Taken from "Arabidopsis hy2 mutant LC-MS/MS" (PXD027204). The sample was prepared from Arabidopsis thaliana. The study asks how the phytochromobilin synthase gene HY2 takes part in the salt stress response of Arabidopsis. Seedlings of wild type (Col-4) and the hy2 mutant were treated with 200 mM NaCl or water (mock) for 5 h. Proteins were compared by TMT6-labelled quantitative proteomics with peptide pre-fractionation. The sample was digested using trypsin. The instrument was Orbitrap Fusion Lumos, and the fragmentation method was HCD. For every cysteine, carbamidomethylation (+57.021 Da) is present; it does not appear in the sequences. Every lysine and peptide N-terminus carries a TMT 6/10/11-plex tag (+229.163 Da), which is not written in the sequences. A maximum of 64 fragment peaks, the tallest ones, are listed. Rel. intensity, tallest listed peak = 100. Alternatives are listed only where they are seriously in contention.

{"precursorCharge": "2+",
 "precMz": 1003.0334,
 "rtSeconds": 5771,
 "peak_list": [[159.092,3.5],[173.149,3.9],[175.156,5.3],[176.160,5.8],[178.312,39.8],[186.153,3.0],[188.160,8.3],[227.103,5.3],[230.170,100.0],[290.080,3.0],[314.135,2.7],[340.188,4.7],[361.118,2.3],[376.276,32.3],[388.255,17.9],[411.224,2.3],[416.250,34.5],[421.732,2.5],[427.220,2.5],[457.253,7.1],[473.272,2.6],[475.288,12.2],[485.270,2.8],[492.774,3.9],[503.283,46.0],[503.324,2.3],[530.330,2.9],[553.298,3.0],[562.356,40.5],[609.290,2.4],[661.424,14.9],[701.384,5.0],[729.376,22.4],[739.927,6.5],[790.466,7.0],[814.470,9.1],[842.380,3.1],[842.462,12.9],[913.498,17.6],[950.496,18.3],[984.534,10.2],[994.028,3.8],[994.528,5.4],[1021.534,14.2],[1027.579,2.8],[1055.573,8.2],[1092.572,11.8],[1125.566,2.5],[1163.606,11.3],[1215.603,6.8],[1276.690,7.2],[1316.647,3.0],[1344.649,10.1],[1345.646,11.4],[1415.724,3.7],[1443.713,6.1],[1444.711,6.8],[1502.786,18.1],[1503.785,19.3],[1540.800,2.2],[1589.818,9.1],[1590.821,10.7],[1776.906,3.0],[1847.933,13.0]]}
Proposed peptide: WSPELAAACEVWK
P(correct): 99%
Chemical formula: C87[13C]8H143N19[15N]2O24S | Calculated mass: 2004.0545 Da | Error: -1.1 ppm | Intensity explained: 83% | Bond coverage: 11 of 12 | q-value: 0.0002 | Protein: Ribulose bisphosphate carboxylase large chain (rbcL, O03042) | Position in protein: 451-463 | Observed mass: 2004.052 Da
Fragment annotation:
m/z 230.17: cleaved tag
m/z 503.28: b2
m/z 562.36: y2
m/z 416.25: b1
m/z 376.28: y1
m/z 729.38: b4
m/z 1503.79: y11 iso1
m/z 950.50: y5
m/z 1502.79: y11
m/z 388.26: a1
m/z 913.50: b6
m/z 661.42: y3
m/z 1021.53: y6
m/z 842.46: b5
m/z 475.29: a2
m/z 1092.57: y7
m/z 1345.65: b10 iso1
m/z 1163.61: y8
m/z 1590.82: y12 iso1
m/z 984.53: b7
m/z 1344.65: b10
m/z 1589.82: y12
m/z 814.47: a5
m/z 1055.57: b8
m/z 1276.69: y9
m/z 790.47: y4
m/z 1215.60: b9
m/z 1444.71: b11 iso1
m/z 1443.71: b11
m/z 994.53: precursor-NH3^2
m/z 227.10: internal-PE
m/z 701.38: a4
m/z 340.19: internal-PEL
m/z 994.03: precursor-H2O^2
m/z 1415.72: a11
m/z 159.09: imm(W)
m/z 1316.65: a10
m/z 553.30: internal-PELAAA
m/z 290.08: internal-CE
m/z 485.27: b2-H2O
m/z 1027.58: a8
m/z 314.14: internal-SPE
m/z 427.22: internal-SPEL
m/z 411.22: internal-PELA
m/z 361.12: internal-ACE